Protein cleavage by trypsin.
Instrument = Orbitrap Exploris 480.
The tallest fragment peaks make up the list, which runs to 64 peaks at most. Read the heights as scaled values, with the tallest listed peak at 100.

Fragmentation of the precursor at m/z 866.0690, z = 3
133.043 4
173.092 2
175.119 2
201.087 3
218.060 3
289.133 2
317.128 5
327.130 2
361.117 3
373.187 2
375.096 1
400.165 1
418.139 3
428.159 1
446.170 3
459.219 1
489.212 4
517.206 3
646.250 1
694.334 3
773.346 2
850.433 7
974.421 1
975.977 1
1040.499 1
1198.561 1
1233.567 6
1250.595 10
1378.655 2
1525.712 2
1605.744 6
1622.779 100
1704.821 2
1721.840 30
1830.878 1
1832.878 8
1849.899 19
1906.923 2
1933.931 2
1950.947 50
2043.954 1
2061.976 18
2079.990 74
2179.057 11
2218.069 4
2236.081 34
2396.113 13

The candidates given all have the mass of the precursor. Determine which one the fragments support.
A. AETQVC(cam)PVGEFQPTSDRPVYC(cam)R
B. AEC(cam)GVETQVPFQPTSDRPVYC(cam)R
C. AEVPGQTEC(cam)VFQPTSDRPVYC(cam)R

Option: B; peptide: AEC(cam)GVETQVPFQPTSDRPVYC(cam)R. b and y ions matched to peaks: 9 for A, 23 for B and 9 for C.

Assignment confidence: confident
Peak annotations:
133.043  C(cam) immonium
173.092  a2
175.119  y1
201.087  b2
218.060  internal C(cam)G
317.128  internal C(cam)GV
361.117  b3
373.187  internal PFQ
418.139  b4
446.170  internal EC(cam)GV
489.212  a5
517.206  b5
646.250  b6
694.334  y5
850.433  y6
974.421  b9
975.977  y16^2
1040.499  y17^2
1198.561  y20^2
1233.567  y10-NH3
1250.595  y10
1378.655  y11
1525.712  y12
1605.744  y13-NH3
1622.779  y13
1704.821  y14-NH3
1721.840  y14
1832.878  y15-NH3
1849.899  y15
1933.931  y16-NH3
1950.947  y16
2061.976  y17-H2O
2079.990  y17
2179.057  y18
2218.069  y19-H2O
2236.081  y19
2396.113  y20